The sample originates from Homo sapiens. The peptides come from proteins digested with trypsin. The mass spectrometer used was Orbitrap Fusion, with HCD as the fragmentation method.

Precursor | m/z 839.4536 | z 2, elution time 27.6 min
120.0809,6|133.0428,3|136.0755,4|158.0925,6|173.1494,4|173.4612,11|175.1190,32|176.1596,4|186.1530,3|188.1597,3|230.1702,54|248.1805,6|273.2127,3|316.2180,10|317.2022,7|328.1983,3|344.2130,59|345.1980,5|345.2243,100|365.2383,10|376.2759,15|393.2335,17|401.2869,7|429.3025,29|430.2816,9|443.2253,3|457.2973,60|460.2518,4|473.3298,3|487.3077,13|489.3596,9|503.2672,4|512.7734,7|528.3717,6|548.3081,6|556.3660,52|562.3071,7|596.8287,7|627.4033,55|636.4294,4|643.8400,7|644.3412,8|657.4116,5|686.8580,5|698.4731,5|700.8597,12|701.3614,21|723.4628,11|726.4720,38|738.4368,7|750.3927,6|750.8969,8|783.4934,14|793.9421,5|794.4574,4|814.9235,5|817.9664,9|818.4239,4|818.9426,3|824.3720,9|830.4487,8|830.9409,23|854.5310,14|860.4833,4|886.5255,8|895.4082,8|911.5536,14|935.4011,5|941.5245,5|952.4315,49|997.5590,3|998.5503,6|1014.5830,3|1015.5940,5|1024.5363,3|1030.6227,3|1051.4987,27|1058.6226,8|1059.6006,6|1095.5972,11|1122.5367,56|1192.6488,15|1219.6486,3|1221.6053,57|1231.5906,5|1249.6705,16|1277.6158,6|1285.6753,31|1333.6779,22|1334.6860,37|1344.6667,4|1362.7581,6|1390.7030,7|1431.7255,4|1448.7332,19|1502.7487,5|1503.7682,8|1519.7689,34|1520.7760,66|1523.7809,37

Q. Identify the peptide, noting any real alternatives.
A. [TMT6plex]-NIVAVGAGFC[Carbamidomethyl]DGLR
Probability correct: 99%
Lower-ranked matches: none close

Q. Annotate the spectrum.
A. y1 175.1190, y3 345.2243, y4 460.2518, y7 824.3720, y8 895.4082, y9 952.4315, y10 1051.4987, y11 1122.5367, y12 1221.6053, y13 1334.6860, b1 344.2130, b2 457.2973, b3 556.3660, b4 627.4033, b5 726.4720, b6 783.4934, b7 854.5310, b8 911.5536, b9 1058.6226, b11 1333.6779, b12 1390.7030, y1-NH3 158.0925, y3-NH3 328.1983, y4-NH3 443.2253, y9-NH3 935.4011, a1 316.2180, a2 429.3025, a3 528.3717, a5 698.4731, a9 1030.6227, p-H2O 2+ 830.4487, p-NH3 2+ 830.9409, imm F 120.0809, imm C(cam) 133.0428, tag ion 230.1702

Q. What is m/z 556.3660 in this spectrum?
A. The ion b3 gives the peak at m/z 556.3660; it corresponds to the first 3 residues (NIV), charge 1+.

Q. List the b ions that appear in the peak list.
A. b1, b2, b3, b4, b5, b6, b7, b8, b9, b11 and b12.